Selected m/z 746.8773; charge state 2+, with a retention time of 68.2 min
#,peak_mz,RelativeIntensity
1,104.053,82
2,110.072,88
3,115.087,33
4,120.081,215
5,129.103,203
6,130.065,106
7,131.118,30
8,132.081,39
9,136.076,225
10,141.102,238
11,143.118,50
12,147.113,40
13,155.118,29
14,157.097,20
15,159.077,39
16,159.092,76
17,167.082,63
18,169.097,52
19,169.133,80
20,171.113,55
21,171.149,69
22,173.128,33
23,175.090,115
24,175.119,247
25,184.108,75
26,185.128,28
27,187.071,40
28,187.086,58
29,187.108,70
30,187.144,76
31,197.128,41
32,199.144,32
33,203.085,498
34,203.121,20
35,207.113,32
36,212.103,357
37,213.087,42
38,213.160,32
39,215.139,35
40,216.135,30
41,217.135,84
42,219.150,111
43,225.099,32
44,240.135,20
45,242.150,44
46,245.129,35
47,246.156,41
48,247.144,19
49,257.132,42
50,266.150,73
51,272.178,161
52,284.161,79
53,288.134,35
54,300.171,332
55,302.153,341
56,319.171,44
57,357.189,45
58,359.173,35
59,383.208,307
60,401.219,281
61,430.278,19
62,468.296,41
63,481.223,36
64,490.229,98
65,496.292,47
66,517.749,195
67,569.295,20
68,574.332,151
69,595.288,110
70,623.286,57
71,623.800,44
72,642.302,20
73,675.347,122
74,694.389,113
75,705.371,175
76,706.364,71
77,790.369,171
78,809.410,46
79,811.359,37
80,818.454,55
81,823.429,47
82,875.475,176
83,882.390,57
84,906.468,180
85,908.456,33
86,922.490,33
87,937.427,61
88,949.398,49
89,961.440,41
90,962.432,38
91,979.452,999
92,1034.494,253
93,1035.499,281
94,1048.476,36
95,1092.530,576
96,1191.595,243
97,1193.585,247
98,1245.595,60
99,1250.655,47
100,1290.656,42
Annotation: [(104.053, "immonium M"), (175.090, "a(2)"), (175.119, "y(1)"), (203.085, "b(2)"), (246.156, "y(2)"), (302.153, "b(3)"), (359.173, "internal GLMG"), (383.208, "b(4)-H2O"), (401.219, "b(4)"), (430.278, "y(4)"), (574.332, "y(6)"), (705.371, "y(7)"), (818.454, "y(8)"), (875.475, "y(9)"), (1035.499, "y(10)"), (1092.530, "y(11)"), (1191.595, "y(12)"), (1290.656, "y(13)")]
Suggested sequence: MAVVGC(+57.02)GLMGSALAR (confident)
Error: +2.7 ppm
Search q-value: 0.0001
Source protein: NADP oxidoreductase, coenzyme F420-dependent (MXAN_2154, Q1DAE6)
Position in protein: 11-25
Species: Myxococcus xanthus

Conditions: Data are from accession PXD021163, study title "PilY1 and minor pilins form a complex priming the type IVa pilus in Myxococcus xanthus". Source organism: Myxococcus xanthus DK 1622. Recorded for this sample: strain: DK1622 derivative. Cleavage enzyme: trypsin. The experiment used Q Exactive as its mass spectrometer.